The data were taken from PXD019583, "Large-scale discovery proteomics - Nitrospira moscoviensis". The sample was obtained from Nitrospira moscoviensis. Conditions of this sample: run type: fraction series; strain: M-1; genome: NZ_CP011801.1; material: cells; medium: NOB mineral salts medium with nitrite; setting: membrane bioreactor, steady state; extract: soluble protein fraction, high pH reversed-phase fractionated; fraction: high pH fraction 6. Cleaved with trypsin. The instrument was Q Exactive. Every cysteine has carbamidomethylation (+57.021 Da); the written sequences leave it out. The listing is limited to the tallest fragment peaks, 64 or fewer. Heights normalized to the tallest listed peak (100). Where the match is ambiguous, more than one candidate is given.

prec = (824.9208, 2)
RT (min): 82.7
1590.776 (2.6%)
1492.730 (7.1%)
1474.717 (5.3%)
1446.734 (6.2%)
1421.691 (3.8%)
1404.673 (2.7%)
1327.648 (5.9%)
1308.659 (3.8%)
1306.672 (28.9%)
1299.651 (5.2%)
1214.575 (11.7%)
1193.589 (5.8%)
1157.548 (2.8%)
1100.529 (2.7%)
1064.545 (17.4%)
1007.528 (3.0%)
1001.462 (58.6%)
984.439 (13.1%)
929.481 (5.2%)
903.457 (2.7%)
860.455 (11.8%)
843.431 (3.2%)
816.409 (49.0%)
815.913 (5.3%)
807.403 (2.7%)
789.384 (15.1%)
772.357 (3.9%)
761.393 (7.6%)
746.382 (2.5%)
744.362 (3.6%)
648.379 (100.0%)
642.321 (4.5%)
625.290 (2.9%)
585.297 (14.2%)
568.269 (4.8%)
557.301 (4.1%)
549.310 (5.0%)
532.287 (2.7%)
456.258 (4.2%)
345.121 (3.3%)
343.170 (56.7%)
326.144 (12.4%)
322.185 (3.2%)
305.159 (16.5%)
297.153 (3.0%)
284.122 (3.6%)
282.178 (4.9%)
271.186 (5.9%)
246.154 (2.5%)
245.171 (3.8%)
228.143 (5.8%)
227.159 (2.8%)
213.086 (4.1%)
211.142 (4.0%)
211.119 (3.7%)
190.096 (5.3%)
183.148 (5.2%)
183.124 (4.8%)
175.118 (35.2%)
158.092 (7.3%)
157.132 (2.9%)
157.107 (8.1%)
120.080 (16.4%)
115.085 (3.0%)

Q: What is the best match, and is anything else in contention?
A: RADIEGFPDVGGLFR, high, 99%

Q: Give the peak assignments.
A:
175.118,y1
322.185,y2
549.310,y5
648.379,y6
860.455,y8
1007.528,y9
1064.545,y10
1193.589,y11
1306.672,y12
1421.691,y13
1492.730,y14
228.143,b2
343.170,b3
456.258,b4
585.297,b5
642.321,b6
789.384,b7
1001.462,b9
1100.529,b10
1157.548,b11
1214.575,b12
1327.648,b13
1474.717,b14
157.107,y1-H2O
158.092,y1-NH3
305.159,y2-NH3
532.287,y5-NH3
746.382,y7-NH3
843.431,y8-NH3
1404.673,y13-NH3
211.119,b2-NH3
326.144,b3-NH3
568.269,b5-NH3
625.290,b6-NH3
772.357,b7-NH3
984.439,b9-NH3
557.301,a5
761.393,a7
1446.734,a14
815.913,p-H2O²⁺
816.409,p-NH3²⁺
213.086,int(PD)
120.080,Imm-F

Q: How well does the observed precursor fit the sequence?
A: The theoretical value, m/z 824.9257, yields a relative error of -6.0 ppm.

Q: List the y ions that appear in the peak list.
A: y1, y2, y5, y6, y8, y9, y10, y11, y12, y13 and y14.

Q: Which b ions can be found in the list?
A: b2, b3, b4, b5, b6, b7, b9, b10, b11, b12, b13 and b14.

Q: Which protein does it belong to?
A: Rubrerythrin (rbr, A0A0K2GF07), residues 34 to 48.